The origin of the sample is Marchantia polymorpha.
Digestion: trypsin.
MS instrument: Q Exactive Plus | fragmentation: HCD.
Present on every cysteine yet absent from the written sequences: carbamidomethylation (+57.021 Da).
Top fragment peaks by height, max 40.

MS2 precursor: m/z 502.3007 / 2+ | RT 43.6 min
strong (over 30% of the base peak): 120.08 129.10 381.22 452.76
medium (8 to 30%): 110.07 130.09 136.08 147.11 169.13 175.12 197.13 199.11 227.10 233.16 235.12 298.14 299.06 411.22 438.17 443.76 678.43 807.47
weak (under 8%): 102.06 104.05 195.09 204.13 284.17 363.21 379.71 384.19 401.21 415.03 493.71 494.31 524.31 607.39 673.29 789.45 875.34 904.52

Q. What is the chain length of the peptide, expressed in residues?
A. It has 9 residues.

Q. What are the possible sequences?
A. VPEALIPHK (prob. 99%)

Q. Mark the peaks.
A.
ion	m/z
imm E	102.06
imm H	110.07
y1-H2O	129.10
y1-NH3	130.09
y1	147.11
a2	169.13
b2	197.13
int PE-CO	199.11
int PE	227.10
int PH	235.12
y2	284.17
int PEA	298.14
y3-H2O	363.21
y3	381.22
int PEAL	411.22
y8-H2O++	443.76
y8++	452.76
y4	494.31
int PEALI	524.31
y5	607.39
y6	678.43
y7-H2O	789.45
y7	807.47
y8	904.52

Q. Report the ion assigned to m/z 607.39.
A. m/z 607.39 represents y5, namely the last 5 residues (LIPHK), charge 1+.

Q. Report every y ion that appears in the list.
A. y1, y2, y3, y4, y5, y6, y7 and y8.

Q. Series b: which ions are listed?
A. b2.

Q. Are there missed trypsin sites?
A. It has none.